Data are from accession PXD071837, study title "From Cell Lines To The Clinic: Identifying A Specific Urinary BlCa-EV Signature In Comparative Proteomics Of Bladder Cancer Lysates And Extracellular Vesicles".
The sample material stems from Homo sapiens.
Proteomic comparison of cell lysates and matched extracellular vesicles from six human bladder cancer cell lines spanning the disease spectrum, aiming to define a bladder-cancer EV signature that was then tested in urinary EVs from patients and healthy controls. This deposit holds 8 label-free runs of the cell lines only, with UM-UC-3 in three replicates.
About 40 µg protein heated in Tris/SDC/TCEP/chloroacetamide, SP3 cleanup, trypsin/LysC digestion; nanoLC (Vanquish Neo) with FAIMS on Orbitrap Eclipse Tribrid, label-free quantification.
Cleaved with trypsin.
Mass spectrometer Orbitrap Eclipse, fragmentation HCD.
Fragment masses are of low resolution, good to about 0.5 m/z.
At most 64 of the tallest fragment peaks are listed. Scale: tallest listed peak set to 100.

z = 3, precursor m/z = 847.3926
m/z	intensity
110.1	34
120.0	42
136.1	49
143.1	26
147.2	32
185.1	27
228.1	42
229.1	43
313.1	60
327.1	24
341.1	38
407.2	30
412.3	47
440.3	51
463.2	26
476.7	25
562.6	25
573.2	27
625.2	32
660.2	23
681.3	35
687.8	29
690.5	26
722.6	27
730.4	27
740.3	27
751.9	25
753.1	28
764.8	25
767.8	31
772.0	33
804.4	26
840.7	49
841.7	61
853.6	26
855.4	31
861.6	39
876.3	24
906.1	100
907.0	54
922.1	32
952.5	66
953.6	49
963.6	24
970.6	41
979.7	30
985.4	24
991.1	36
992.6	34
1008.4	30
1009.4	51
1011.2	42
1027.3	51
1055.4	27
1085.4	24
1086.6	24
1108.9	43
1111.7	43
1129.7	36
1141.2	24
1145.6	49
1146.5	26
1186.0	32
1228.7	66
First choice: NYRGDVDMSEVEHFMPILMEK (almost certain, 99%)
Modifications: none
Theoretical neutral mass: 2539.1546 Da
Precursor mass error: +0.6 ppm
Backbone bonds with an ion: 10 of 20
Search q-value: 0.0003
Measured neutral mass: 2539.156 Da
Order taken from the database: N1-M8, V11-E12, P16-I17, M19-E20
Peaks accounted for: 110.1: Imm-H, 120.0: Imm-F, 136.1: Imm-Y, 147.2: y1, 407.2: y3, 463.2: a4, 476.7: b8^2+, 573.2: y9^2+, 687.8: y11^2+, 730.4: y6, 751.9: y12^2+, 840.7: b14^2+, 841.7: precursor-H2O^3+, 861.6: y7, 906.1: b15^2+, 1008.4: y8, 1011.2: b17^2+, 1145.6: y9, 1146.5: y9 iso1